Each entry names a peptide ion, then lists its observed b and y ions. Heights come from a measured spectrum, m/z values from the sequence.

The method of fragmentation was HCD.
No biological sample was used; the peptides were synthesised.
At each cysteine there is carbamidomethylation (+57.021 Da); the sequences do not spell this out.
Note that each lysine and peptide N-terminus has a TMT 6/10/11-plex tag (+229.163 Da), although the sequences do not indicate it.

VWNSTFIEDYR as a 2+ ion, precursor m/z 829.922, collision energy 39
175.119;15 (y1),
329.239;24 (b1),
338.182;100 (y2),
348.172;1 (y5++),
453.209;6 (y3),
515.318;7 (b2),
582.252;1 (y4),
629.361;8 (b3),
695.336;1 (y5),
716.393;5 (b4),
817.441;9 (b5),
842.404;2 (y6),
943.452;2 (y7),
964.509;9 (b6),
1030.484;3 (y8),
1077.593;4 (b7),
1144.527;4 (y9),
1206.636;3 (b8),
1321.663;11 (b9),
1330.606;9 (y10)

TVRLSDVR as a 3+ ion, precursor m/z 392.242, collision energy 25
175.119;5 (y1),
274.187;52 (y2),
293.697;3 (b3++),
331.218;1 (b1),
430.286;2 (b2),
451.269;100 (b6++),
476.246;2 (y4),
500.803;3 (b7++),
589.330;2 (y5)

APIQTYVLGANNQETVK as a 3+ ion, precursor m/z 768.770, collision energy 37
301.207;21 (b1),
376.276;100 (y1),
398.260;4 (b2),
475.344;38 (y2),
511.344;29 (b3),
576.392;65 (y3),
639.403;36 (b4),
705.434;47 (y4),
740.450;57 (b5),
833.493;16 (y5),
903.514;48 (b6),
947.536;7 (y6),
1002.582;37 (b7),
1061.579;9 (y7),
1115.666;15 (b8),
1132.616;4 (y8),
1172.688;11 (b9),
1189.637;11 (y9),
1243.725;3 (b10),
1302.721;5 (y10)

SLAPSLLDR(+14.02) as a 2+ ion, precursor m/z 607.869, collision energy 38
189.135;100 (y1),
304.162;5 (y2),
317.202;30 (b1),
417.246;2 (y3),
430.286;32 (b2),
501.323;49 (b3),
530.330;2 (y4),
598.376;1 (b4),
617.362;3 (y5),
685.408;19 (b5),
714.414;23 (y6),
785.452;13 (y7),
798.492;17 (b6),
898.536;8 (y8),
911.576;6 (b7),
1026.603;16 (b8)

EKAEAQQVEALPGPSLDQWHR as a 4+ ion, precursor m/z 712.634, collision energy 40
175.119;14 (y1),
312.178;6 (y2),
358.739;2 (b2++),
394.258;4 (b3++),
458.779;25 (b4++),
471.233;1 (y7++),
494.297;26 (b5++),
498.257;5 (y3),
519.759;7 (y8++),
548.270;4 (y9++),
558.327;54 (b6++),
596.797;5 (y10++),
622.356;100 (b7++),
626.316;21 (y4),
671.890;32 (b8++),
736.411;46 (b9++),
741.343;10 (y5),
771.930;13 (b10++),
854.427;7 (y6),
916.550;3 (b4),
941.459;10 (y7),
987.588;4 (b5),
1038.512;7 (y8),
1095.533;12 (y9),
1115.646;5 (b6),
1192.586;25 (y10),
1243.705;2 (b7),
1268.676;1 (b19++)

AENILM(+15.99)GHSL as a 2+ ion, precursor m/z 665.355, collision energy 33
110.071;84 (imm. H),
132.102;2 (y1),
219.134;7 (y2),
301.207;8 (b1),
356.193;39 (y3),
413.214;27 (y4),
430.250;12 (b2),
544.293;24 (b3),
556.292;84 (b8++),
560.250;17 (y5),
599.808;100 (b9++),
657.377;79 (b4),
673.334;8 (y6),
770.461;87 (b5),
917.496;45 (b6),
974.518;52 (b7),
1029.503;2 (y9),
1111.577;4 (b8)

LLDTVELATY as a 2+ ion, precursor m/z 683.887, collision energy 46
182.081;22 (y1),
283.129;9 (y2),
343.254;30 (b1),
456.338;18 (b2),
571.365;94 (b3),
672.413;100 (b4),
771.481;49 (b5),
900.524;59 (b6),
1013.608;2 (b7)

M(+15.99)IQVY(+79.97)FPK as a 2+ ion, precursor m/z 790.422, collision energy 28
376.276;19 (y1),
377.206;77 (b1),
473.328;100 (y2),
490.290;77 (b2),
602.322;2 (y7++),
618.348;42 (b3),
620.397;28 (y3),
717.417;30 (b4),
863.427;32 (y4),
960.446;10 (b5),
962.495;24 (y5),
1090.554;4 (y6),
1107.515;20 (b6),
1203.638;19 (y7)

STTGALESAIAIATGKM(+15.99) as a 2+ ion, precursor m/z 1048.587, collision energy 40
166.053;2 (y1),
317.202;42 (b1),
418.250;33 (b2),
519.298;26 (b3),
576.319;52 (b4),
580.333;5 (y3),
647.356;100 (b5),
681.380;7 (y4),
752.417;7 (y5),
760.440;51 (b6),
889.483;54 (b7),
890.490;15 (y16++),
936.539;3 (y7),
976.515;40 (b8),
1047.552;47 (b9),
1160.636;31 (b10),
1231.673;27 (b11),
1344.757;6 (b12),
1415.794;3 (b13)

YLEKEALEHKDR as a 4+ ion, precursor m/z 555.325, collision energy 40
175.119;100 (y1),
290.146;5 (y2),
324.206;3 (y3++),
392.735;37 (y4++),
393.234;31 (b1),
457.256;4 (y5++),
496.813;12 (b4++),
506.318;11 (b2),
513.798;3 (y6++),
524.633;3 (b9+++),
528.647;5 (y9+++),
549.317;15 (y7++),
561.334;24 (b5++),
571.661;3 (y10+++),
596.853;28 (b6++),
609.356;11 (y11+++),
613.838;4 (y8++),
635.360;12 (b3),
643.719;4 (b10+++),
647.404;2 (y3),
653.395;16 (b7++),
682.061;53 (b11+++),
717.916;26 (b8++),
784.463;5 (y4),
786.445;2 (b9++),
913.505;5 (y5),
1026.589;2 (y6)

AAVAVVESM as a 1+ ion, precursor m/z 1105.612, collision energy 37
237.090;1 (y2),
301.207;22 (b1),
372.244;55 (b2),
471.313;62 (b3),
542.350;100 (b4),
641.418;45 (b5),
740.487;12 (b6),
869.529;6 (b7)

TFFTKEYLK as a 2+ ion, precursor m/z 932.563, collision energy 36
331.218;43 (b1),
376.276;100 (y1),
478.286;31 (b2),
489.360;28 (y2),
569.865;6 (y5++),
606.855;15 (b6++),
620.389;9 (y6++),
625.355;24 (b3),
652.423;40 (y3),
688.387;19 (b7++),
693.924;11 (y7++),
726.402;11 (b4),
744.929;11 (b8++),
767.458;23 (y8++),
781.466;27 (y4),
1083.660;28 (b5),
1138.724;24 (y5),
1212.703;51 (b6),
1239.771;29 (y6),
1375.766;25 (b7),
1386.840;21 (y7),
1488.850;31 (b8),
1533.908;17 (y8)

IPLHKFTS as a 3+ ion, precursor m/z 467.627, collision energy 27
207.098;4 (y2),
343.254;47 (b1),
345.729;78 (b4++),
354.166;8 (y3),
424.745;45 (y5++),
440.307;6 (b2),
524.358;67 (b5++),
529.813;18 (y7++),
553.391;100 (b3),
690.450;4 (b4),
711.424;55 (y4),
848.483;10 (y5)